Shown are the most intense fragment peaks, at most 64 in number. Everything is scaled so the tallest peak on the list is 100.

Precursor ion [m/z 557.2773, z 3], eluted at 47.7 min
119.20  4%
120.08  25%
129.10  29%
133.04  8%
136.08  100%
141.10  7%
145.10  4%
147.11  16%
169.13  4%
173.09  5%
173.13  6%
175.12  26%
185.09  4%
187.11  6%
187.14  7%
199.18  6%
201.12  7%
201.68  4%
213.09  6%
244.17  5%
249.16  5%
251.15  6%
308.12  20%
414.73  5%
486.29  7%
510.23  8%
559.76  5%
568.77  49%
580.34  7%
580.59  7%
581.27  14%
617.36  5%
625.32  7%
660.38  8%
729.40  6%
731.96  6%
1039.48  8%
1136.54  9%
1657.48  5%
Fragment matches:
136.08: immonium Y
175.12: y1
185.09: int PD-CO
213.09: int PD
308.12: b3
510.23: y4
559.76: y9-H2O²⁺
568.77: y9²⁺
581.27: y5
625.32: y10²⁺
1039.48: y8
1136.54: y9
Best match: SGYLLPDTK(+114.04)AYGDR (confidence 99%)
Precursor mass error: -0.4 ppm; Species: Mus musculus; Measured neutral mass: 1668.810 Da

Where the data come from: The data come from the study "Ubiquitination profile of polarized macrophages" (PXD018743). The sample analysed here came from Mus musculus. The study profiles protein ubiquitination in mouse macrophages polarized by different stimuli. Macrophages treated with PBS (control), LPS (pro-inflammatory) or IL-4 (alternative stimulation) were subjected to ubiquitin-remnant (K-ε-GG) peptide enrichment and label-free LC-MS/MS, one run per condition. Conditions of this sample: material: macrophages; treatment: vehicle (PBS); extract: K-ε-GG ubiquitin remnant peptide enrichment. The protease here was trypsin. Mass spectrometer Q Exactive, fragmentation HCD.